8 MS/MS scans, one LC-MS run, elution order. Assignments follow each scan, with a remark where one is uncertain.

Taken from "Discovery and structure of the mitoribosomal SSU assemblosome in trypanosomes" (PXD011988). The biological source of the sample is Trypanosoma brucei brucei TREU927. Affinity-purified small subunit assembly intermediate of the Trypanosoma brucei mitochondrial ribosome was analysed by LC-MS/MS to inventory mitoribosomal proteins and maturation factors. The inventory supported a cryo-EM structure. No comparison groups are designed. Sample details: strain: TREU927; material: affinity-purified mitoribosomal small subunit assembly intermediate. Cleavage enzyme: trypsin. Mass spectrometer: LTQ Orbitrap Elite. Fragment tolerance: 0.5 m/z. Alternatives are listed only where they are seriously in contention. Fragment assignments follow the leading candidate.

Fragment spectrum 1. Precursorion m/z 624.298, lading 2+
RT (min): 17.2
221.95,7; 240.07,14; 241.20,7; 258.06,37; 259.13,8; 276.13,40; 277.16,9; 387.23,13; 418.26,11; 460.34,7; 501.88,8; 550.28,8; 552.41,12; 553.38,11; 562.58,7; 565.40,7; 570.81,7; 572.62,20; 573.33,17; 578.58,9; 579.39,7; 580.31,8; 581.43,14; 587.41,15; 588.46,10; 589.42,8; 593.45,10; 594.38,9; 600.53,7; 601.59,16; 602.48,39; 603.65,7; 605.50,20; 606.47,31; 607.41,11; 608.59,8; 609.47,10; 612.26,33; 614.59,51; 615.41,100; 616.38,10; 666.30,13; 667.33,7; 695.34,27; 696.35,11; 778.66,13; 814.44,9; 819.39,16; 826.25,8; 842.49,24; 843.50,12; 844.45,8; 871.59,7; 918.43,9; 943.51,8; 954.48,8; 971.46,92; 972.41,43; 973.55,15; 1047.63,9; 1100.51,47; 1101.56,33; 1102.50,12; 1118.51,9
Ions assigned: 276.13 y2 +EK | 552.41 y4 +FE | 666.30 y5 +N | 418.26 b3 +RFN | 581.43 b4 +Y | 695.34 b5 +N | 842.49 b6 +F | 971.46 b7 +E | 1100.51 b8 +E | 387.23 y3-H2O | 954.48 b7-NH3 | 814.44 a6 | 614.59 parent-H2O++ | 696.35 b5 M+1 | 843.50 b6 M+1 | 972.41 b7 M+1 | 1101.56 b8 M+1
Match: RFNYNFEEK at M+1 (prob. 99%)
Cleavages seen: 6 of 8 | Order taken from the database: R1-N3

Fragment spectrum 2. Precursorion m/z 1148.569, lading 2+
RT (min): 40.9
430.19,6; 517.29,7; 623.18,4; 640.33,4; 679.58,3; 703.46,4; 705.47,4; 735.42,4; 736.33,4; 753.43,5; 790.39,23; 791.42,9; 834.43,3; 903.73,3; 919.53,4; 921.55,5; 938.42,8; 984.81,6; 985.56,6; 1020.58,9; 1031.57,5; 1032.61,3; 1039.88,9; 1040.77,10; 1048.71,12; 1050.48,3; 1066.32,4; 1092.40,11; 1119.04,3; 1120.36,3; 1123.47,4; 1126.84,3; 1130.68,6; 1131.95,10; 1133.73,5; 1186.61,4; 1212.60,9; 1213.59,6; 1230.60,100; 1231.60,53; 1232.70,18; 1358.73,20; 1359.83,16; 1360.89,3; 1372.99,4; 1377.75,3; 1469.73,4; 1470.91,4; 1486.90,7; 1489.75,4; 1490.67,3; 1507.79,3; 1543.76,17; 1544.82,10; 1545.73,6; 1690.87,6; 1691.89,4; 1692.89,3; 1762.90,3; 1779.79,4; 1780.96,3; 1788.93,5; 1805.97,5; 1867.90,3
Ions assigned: 430.19 y4 | 517.29 y5 +S | 703.46 y6 +W | 790.39 y7 +S | 919.53 y8 +E | 1020.58 y9 +T | 1230.60 y11 +PL | 1358.73 y12 +K | 1486.90 y13 +Q | 1543.76 y14 +G | 1690.87 y15 +F | 1048.71 y18++ +QYN | 1092.40 y19++ +S | 753.43 b6 | 938.42 b8 +GQ | 1377.75 b12 | 1779.79 b15 +ESW | 1212.60 y11-H2O | 1469.73 y13-NH3 | 735.42 b6-H2O | 736.33 b6-NH3 | 921.55 b8-NH3 | 1489.75 b13-NH3 | 1762.90 b15-NH3 | 791.42 y7 M+1 | 1231.60 y11 M+1 | 1359.83 y12 M+1 | 1470.91 y13-NH3 M+1 | 1490.67 b13-NH3 M+1 | 1544.82 y14 M+1 | 1691.89 y15 M+1 | 1780.96 b15 M+1
Match: ISQYNFGQKPLTESWSPTGR (prob. 99%)
Cleavages seen: 13 of 19 | Order taken from the database: Q3-N5, P10-L11, P17-R20

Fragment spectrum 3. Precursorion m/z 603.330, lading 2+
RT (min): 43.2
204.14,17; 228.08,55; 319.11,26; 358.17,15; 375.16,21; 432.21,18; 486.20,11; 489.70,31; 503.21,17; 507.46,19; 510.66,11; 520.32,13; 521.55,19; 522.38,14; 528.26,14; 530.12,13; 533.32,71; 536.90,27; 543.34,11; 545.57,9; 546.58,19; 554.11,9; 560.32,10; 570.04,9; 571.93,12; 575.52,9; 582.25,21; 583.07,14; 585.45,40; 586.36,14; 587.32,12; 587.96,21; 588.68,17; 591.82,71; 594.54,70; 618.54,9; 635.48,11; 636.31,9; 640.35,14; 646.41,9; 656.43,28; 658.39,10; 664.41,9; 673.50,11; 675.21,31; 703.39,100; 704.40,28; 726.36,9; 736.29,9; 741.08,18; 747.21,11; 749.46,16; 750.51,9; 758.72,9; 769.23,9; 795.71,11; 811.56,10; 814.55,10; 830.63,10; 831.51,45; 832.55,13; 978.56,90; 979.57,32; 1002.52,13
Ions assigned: 204.14 y2 +GK | 319.11 y3 +N(deam) | 432.21 y4 +I | 533.32 y5 +T | 646.41 y6 +I | 703.39 y7 +G | 831.51 y8 +Q | 978.56 y9 +F | 489.70 y9++ | 228.08 b2 +LN | 375.16 b3 +F | 503.21 b4 +Q | 560.32 b5 +G | 673.50 b6 +I | 1002.52 b9 +TIN(deam) | 358.17 b3-NH3 | 486.20 b4-NH3 | 594.54 parent-H2O++ | 704.40 y7 M+1 | 832.55 y8 M+1 | 979.57 y9 M+1
Match: LNFQGITIN(deam)GK (prob. 99%)
Cleavages seen: 8 of 10 | Order taken from the database: L1-N2, G10-K11

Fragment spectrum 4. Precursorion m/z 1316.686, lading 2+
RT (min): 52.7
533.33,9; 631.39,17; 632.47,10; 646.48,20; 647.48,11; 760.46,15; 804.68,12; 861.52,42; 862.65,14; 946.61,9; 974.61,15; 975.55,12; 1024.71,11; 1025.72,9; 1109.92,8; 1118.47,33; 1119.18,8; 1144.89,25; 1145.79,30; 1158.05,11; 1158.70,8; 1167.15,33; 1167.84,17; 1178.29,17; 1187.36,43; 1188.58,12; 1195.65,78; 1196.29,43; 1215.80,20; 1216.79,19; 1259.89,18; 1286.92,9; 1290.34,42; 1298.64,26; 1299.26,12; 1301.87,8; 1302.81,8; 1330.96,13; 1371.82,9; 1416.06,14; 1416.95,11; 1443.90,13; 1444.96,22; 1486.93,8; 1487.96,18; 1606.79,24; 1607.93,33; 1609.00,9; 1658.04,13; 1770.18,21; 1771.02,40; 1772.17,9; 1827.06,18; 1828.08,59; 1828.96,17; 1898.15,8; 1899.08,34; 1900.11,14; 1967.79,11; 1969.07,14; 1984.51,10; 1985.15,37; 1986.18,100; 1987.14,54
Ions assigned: 631.39 y5 | 760.46 y6 +E | 861.52 y7 +T | 974.61 y8 +L | 1144.89 y10 +GL | 1215.80 y11 +A | 1330.96 y12 +N(deam) | 1444.96 y13 +N | 1607.93 y14 +Y | 1771.02 y15 +Y | 1828.08 y16 +G | 1899.08 y17 +A | 1986.18 y18 +S | 1118.47 y20++ +HI | 1167.15 y21++ +P | 1195.65 y22++ +G | 1259.89 y23++ +K | 533.33 b5 | 646.48 b6 +I | 804.68 b8 +SA | 1024.71 b10 +GY | 1301.87 b12 +YN | 1487.96 b14 +N(deam)A | 1658.04 b16 +GL | 1969.07 y18-NH3 | 1109.92 y20-H2O++ | 862.65 y7 M+1 | 1025.72 b10 M+1 | 1216.79 y11 M+1 | 1609.00 y14 M+1 | 1772.17 y15 M+1 | 1828.96 y16 M+1 | 1900.11 y17 M+1 | 1987.14 y18 M+1
Match: LKGPHISAGYYNN(deam)AGLLTELVDER at M+1 (prob. 80%); alternatively LKGPHISAGYYN(deam)NAGLLTELVDER at M+1 (prob. 10%)

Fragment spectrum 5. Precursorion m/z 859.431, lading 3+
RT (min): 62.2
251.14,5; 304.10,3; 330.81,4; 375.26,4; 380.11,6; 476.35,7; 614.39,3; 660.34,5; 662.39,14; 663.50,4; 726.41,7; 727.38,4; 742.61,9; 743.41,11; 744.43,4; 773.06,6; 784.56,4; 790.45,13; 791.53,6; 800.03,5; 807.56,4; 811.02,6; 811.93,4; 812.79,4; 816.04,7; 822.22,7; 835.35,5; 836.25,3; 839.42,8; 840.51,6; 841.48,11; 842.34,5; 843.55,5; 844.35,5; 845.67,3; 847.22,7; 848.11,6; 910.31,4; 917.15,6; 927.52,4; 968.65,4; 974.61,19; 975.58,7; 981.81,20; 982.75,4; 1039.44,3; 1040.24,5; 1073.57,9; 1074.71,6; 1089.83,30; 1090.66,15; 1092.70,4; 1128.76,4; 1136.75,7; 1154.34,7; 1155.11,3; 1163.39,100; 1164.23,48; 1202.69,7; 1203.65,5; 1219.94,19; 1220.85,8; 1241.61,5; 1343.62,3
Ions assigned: 304.10 y2 +ER | 660.34 y5 +ARE | 742.61 y12++ | 800.03 y13++ +D | 917.15 y15++ +YA | 981.81 y16++ +E | 1089.83 y18++ +TD | 1163.39 y19++ +F | 1219.94 y20++ +L | 251.14 b2 +HL | 614.39 b5 +FTD | 743.41 b6 +E | 1136.75 b19++ | 380.11 b3-H2O | 744.43 b6 M+1
Match: HLFTDEYADQLQLILDAREER at M+1 (prob. 99%)
Cleavages seen: 9 of 20 | Order taken from the database: T4-D5, Y7-A8, Q10-D16, A17-E19, E20-R21

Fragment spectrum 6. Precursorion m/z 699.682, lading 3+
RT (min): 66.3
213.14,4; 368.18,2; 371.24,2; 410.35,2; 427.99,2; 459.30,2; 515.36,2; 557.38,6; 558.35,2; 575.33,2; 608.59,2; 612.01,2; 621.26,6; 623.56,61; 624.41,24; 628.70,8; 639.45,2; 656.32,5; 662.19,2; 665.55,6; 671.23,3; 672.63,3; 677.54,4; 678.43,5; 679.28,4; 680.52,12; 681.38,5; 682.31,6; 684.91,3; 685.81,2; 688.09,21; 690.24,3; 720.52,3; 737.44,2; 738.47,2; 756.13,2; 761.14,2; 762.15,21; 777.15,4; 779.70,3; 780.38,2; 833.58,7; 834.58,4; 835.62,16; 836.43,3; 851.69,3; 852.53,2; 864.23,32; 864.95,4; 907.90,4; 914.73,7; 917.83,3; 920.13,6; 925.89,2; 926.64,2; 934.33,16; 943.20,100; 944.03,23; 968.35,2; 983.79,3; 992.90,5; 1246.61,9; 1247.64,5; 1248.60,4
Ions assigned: 459.30 y3 +HFR | 737.44 y5 +YN(deam) | 1246.61 y9 | 623.56 y9++ | 680.52 y10++ +I | 762.15 y11++ +Y | 835.62 y12++ +F | 864.23 y13++ +G | 943.20 y15++ +GT | 213.14 b2 +LV | 371.24 b4 +GT | 738.47 b7 +GFY | 934.33 y15-H2O++ or y15-NH3++ | 1247.64 y9 M+1
Match: LVGTGFYIPPEWYN(deam)HFR (prob. 95%)
Cleavages seen: 8 of 16 | Order taken from the database: L1-V2, G3-T4, P9-W12, Y13-N14, H15-R17

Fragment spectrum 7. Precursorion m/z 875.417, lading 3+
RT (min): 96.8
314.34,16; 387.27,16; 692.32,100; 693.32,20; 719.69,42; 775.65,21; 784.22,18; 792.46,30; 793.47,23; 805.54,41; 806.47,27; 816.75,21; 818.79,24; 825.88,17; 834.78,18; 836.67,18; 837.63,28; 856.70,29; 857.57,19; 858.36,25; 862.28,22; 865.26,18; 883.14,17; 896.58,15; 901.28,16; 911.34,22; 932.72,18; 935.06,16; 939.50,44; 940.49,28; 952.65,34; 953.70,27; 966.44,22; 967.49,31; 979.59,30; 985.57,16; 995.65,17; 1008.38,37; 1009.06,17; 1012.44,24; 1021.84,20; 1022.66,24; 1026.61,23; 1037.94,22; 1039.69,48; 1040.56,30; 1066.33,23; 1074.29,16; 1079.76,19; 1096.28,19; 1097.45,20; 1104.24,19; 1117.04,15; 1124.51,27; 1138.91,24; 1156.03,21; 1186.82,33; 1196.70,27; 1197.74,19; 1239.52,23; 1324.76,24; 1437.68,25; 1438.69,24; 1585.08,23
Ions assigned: 692.32 y5 | 805.54 y6 +I | 952.65 y7 +F | 1039.69 y8 +S | 1186.82 y9 +F | 1074.29 y18++ | 1138.91 y19++ +E | 792.46 b7 | 939.50 b8 +F | 1026.61 b9 +S | 1097.45 b10 +A | 1196.70 b11 +V | 1324.76 b12 +Q | 1437.68 b13 +L | 719.69 b13++ | 1585.08 b14 +F | 836.67 b15++ +S | 387.27 y3-NH3 | 784.22 b14-H2O++ | 901.28 b16-H2O++ | 693.32 y5 M+1 | 806.47 y6 M+1 | 940.49 b8 M+1 | 953.70 y7 M+1 | 1040.56 y8 M+1 | 1197.74 b11 M+1 | 1438.69 b13 M+1
Match: FAEESDLFSAVQLFSFIC(cam)QQEK at M+1 (prob. 95%)
Cleavages seen: 13 of 21 | Order taken from the database: F1-E3, S5-L7, C18-K22

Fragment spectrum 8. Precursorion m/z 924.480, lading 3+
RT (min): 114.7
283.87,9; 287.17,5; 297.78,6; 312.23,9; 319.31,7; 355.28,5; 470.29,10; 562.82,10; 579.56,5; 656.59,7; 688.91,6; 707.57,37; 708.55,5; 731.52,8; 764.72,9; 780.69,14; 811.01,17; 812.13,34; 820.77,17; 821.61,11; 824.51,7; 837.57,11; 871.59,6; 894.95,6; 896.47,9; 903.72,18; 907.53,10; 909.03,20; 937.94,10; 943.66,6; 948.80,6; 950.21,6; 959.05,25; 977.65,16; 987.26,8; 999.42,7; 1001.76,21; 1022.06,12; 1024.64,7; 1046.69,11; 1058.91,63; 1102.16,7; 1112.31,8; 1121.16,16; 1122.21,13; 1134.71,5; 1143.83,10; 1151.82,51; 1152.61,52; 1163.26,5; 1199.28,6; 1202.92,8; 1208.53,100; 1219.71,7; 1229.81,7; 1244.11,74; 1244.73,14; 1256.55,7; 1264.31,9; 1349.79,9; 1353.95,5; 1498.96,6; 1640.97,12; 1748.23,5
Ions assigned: 579.56 y5 | 707.57 y6 +Q | 948.80 y8 +QL | 1219.71 y11 +SLA | 1058.91 y19++ | 1151.82 y20++ +W | 1208.53 y21++ +L | 1244.11 y22++ +A | 470.29 b4 | 656.59 b5 +W | 1202.92 y11-NH3 | 820.77 b14++ or y7 | 903.72 b16-H2O++ or b7-H2O | 1001.76 y18++ or y9-H2O | 708.55 y6 M+1
Match: VWALWNEGNLFSLSLAQLQGFLSR and a sodium ion in place of a proton (+21.982 Da), position not fixed by the fragments (prob. 40%)